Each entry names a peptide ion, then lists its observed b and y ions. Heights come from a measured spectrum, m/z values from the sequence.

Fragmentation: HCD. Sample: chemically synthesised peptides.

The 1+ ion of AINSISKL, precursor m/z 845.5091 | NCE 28
m/z 260.197, Int. 168 (y2)
m/z 299.171, Int. 881 (b3)
m/z 347.229, Int. 444 (y3)
m/z 386.203, Int. 999 (b4)
m/z 460.313, Int. 150 (y4)
m/z 499.287, Int. 312 (b5)
m/z 586.320, Int. 334 (b6)
m/z 661.388, Int. 352 (y6)

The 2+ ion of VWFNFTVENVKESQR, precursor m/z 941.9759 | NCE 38
m/z 175.119, Int. 237 (y1)
m/z 286.155, Int. 999 (b2)
m/z 303.178, Int. 63 (y2)
m/z 390.210, Int. 393 (y3)
m/z 433.223, Int. 120 (b3)
m/z 495.254, Int. 26 (y8²⁺)
m/z 519.252, Int. 227 (y4)
m/z 544.788, Int. 40 (y9²⁺)
m/z 547.266, Int. 60 (b4)
m/z 647.347, Int. 289 (y5)
m/z 668.846, Int. 32 (y11²⁺)
m/z 746.416, Int. 196 (y6)
m/z 799.402, Int. 26 (y13²⁺)
m/z 860.458, Int. 419 (y7)
m/z 989.501, Int. 657 (y8)
m/z 1088.569, Int. 538 (y9)
m/z 1189.617, Int. 736 (y10)
m/z 1336.686, Int. 361 (y11)
m/z 1450.729, Int. 396 (y12)
m/z 1580.774, Int. 69 (b13)
m/z 1597.797, Int. 332 (y13)

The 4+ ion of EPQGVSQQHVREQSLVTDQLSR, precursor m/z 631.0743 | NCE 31
m/z 175.119, Int. 108 (y1)
m/z 227.103, Int. 39 (b2)
m/z 262.151, Int. 141 (y2)
m/z 309.664, Int. 19 (y5²⁺)
m/z 355.161, Int. 25 (b3)
m/z 360.188, Int. 62 (y6²⁺)
m/z 375.235, Int. 233 (y3)
m/z 409.722, Int. 32 (y7²⁺)
m/z 503.294, Int. 467 (y4)
m/z 511.251, Int. 23 (b5)
m/z 599.318, Int. 62 (y15³⁺)
m/z 618.321, Int. 437 (y5)
m/z 638.331, Int. 32 (y11²⁺)
m/z 671.015, Int. 570 (y17³⁺)
m/z 704.038, Int. 68 (y18³⁺)
m/z 716.381, Int. 226 (y12²⁺)
m/z 719.368, Int. 999 (y6)
m/z 723.045, Int. 416 (y19³⁺)
m/z 754.049, Int. 62 (b20³⁺)
m/z 765.732, Int. 41 (y20³⁺)
m/z 765.915, Int. 178 (y13²⁺)
m/z 795.885, Int. 26 (b14²⁺)
m/z 818.437, Int. 370 (y7)
m/z 834.445, Int. 407 (y14²⁺)
m/z 852.427, Int. 19 (b15²⁺)
m/z 898.474, Int. 167 (y15²⁺)
m/z 931.521, Int. 63 (y8)
m/z 962.503, Int. 65 (y16²⁺)
m/z 991.459, Int. 15 (b9)
m/z 1006.019, Int. 126 (y17²⁺)
m/z 1018.553, Int. 64 (y9)
m/z 1275.654, Int. 22 (y11)

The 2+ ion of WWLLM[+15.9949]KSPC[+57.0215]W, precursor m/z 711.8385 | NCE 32
m/z 205.097, Int. 176 (y1)
m/z 365.128, Int. 355 (y2)
m/z 373.166, Int. 960 (b2)
m/z 462.181, Int. 999 (y3)
m/z 469.217, Int. 123 (y7²⁺)
m/z 486.250, Int. 296 (b3)
m/z 525.759, Int. 16 (y8²⁺)
m/z 529.778, Int. 19 (b8²⁺)
m/z 549.213, Int. 295 (y4)
m/z 599.334, Int. 27 (b4)
m/z 677.308, Int. 356 (y5)
m/z 824.343, Int. 246 (y6)
m/z 937.427, Int. 403 (y7)
m/z 961.496, Int. 105 (b7)
m/z 1050.511, Int. 369 (y8)
m/z 1218.580, Int. 21 (b9)
m/z 1236.590, Int. 27 (y9)

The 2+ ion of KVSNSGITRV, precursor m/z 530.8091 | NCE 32
m/z 118.086, Int. 17 (y1)
m/z 228.171, Int. 83 (b2)
m/z 274.187, Int. 11 (y2)
m/z 375.235, Int. 23 (y3)
m/z 472.270, Int. 27 (b9²⁺)
m/z 545.341, Int. 100 (y5)
m/z 632.373, Int. 100 (y6)
m/z 746.416, Int. 94 (y7)
m/z 833.448, Int. 999 (y8)
m/z 932.516, Int. 357 (y9)

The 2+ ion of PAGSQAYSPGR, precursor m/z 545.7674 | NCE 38
m/z 169.097, Int. 520 (b2)
m/z 175.119, Int. 320 (y1)
m/z 226.119, Int. 331 (b3)
m/z 313.151, Int. 105 (b4)
m/z 329.193, Int. 250 (y3)
m/z 416.225, Int. 410 (y4)
m/z 579.289, Int. 391 (y5)
m/z 650.326, Int. 554 (y6)
m/z 778.384, Int. 259 (y7)
m/z 865.416, Int. 189 (y8)
m/z 922.438, Int. 903 (y9)
m/z 993.475, Int. 999 (y10)

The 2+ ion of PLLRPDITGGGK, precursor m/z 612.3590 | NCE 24
m/z 147.113, Int. 362 (y1)
m/z 204.134, Int. 196 (y2)
m/z 211.144, Int. 105 (b2)
m/z 261.156, Int. 188 (y3)
m/z 318.177, Int. 319 (y4)
m/z 419.225, Int. 282 (y5)
m/z 480.329, Int. 333 (b4)
m/z 507.291, Int. 86 (y10²⁺)
m/z 532.309, Int. 709 (y6)
m/z 692.409, Int. 999 (b6)
m/z 744.389, Int. 332 (y8)
m/z 805.493, Int. 118 (b7)
m/z 906.541, Int. 249 (b8)
m/z 963.562, Int. 103 (b9)
m/z 1013.574, Int. 90 (y10)
m/z 1020.584, Int. 284 (b10)
m/z 1077.605, Int. 453 (b11)

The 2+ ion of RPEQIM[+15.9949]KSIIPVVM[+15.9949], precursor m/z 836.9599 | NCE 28
m/z 166.053, Int. 166 (y1)
m/z 265.122, Int. 290 (y2)
m/z 383.204, Int. 32 (b3)
m/z 461.243, Int. 999 (y4)
m/z 574.327, Int. 60 (y5)
m/z 606.842, Int. 63 (b10²⁺)
m/z 655.368, Int. 86 (b11²⁺)
m/z 704.903, Int. 254 (b12²⁺)
m/z 754.437, Int. 390 (b13²⁺)
m/z 771.382, Int. 53 (b6)
m/z 899.477, Int. 49 (b7)
m/z 1099.593, Int. 60 (b9)
m/z 1212.677, Int. 741 (b10)
m/z 1408.798, Int. 70 (b12)